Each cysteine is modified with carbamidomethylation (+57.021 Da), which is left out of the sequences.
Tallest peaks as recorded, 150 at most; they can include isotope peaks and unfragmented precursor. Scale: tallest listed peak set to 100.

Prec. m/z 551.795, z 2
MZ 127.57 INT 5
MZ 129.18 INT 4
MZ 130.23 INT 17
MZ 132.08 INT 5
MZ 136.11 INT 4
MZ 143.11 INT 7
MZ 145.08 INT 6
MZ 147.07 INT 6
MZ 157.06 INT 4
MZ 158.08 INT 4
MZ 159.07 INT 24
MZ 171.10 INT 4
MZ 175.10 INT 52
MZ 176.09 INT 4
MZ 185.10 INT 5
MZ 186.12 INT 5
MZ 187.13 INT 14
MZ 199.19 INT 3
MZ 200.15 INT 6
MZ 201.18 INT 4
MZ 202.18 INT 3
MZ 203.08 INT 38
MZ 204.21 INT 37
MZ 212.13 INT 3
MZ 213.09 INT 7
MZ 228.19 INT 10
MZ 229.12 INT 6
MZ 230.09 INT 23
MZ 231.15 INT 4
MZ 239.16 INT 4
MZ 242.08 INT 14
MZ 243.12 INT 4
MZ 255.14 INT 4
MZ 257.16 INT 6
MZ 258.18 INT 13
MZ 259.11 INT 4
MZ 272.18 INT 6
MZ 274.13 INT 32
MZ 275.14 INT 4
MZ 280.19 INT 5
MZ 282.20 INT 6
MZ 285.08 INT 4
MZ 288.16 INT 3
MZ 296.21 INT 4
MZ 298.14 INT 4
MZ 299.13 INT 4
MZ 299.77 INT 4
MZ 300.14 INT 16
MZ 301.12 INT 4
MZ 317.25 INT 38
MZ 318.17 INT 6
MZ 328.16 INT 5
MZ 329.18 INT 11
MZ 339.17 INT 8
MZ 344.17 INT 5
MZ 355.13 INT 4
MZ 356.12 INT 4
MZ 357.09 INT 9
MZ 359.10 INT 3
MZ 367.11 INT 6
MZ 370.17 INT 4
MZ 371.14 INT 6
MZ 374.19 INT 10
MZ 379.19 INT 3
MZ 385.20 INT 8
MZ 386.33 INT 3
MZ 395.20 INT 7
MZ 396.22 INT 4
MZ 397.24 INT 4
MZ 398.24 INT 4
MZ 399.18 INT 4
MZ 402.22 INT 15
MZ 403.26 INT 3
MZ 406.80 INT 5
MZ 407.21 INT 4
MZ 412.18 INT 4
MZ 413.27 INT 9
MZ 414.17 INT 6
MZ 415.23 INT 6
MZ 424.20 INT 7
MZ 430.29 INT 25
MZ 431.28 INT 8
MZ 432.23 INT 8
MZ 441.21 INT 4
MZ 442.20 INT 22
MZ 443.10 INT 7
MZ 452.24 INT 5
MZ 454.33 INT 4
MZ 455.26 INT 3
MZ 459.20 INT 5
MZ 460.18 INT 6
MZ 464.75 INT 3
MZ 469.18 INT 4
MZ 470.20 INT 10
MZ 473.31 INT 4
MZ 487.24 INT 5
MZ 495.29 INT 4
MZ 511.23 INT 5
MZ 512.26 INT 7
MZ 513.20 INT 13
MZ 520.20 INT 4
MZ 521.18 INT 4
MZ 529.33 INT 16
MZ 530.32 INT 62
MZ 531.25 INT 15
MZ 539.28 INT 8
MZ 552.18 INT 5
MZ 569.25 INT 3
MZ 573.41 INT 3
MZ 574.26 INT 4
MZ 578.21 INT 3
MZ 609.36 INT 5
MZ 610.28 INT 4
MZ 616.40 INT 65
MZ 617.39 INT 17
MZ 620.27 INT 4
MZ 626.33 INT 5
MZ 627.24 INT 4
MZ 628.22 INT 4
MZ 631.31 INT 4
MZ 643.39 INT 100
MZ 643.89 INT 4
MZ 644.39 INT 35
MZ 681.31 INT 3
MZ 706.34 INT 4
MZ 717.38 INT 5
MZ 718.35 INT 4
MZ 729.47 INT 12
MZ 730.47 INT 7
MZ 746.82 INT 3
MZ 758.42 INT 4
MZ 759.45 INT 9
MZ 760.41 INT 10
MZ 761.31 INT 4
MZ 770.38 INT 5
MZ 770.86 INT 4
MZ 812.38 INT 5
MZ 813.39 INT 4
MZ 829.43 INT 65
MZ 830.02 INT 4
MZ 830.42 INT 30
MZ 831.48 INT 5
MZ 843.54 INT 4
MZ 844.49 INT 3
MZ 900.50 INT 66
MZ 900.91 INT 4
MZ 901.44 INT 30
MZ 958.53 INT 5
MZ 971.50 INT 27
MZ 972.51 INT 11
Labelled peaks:
402.22  y(3) +QVR
530.32  y(4) +Q
643.39  y(5) +L
829.43  y(6) +W
900.50  y(7) +A
971.50  y(8) +A
203.08  b(2) +MA
460.18  b(4) +AW
185.10  b(2)-18
442.20  b(4)-18
432.23  a(4)
175.10  y(1) or a(2)
274.13  y(2) or b(3)
159.07  imm(W)
403.26  y(3) M+1
443.10  b(4)-18 M+1
531.25  y(4) M+1
972.51  y(8) M+1
Suggested sequence: MAAWLQQVR
ID confidence: 99%
Not ruled out: n/a
Mods: none | Calculated mass: 1101.5753 Da | Share of listed intensity explained: 36% | Backbone bonds with an ion: 6 of 8 | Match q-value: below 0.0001 | From protein: FeS assembly protein SufD (Tery_4357, Q10WM5) | Species: Trichodesmium erythraeum | Precursor neutral mass: 1101.575 Da | Stretches of unproven order: Q7-R9

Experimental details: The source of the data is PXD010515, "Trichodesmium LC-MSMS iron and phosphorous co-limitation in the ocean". Taxonomy: Trichodesmium erythraeum IMS101. Experimental condition: strain: IMS101. Proteins were cut into peptides with trypsin. Source instrument: Orbitrap Fusion. Fragment m/z values are accurate only to about 0.5.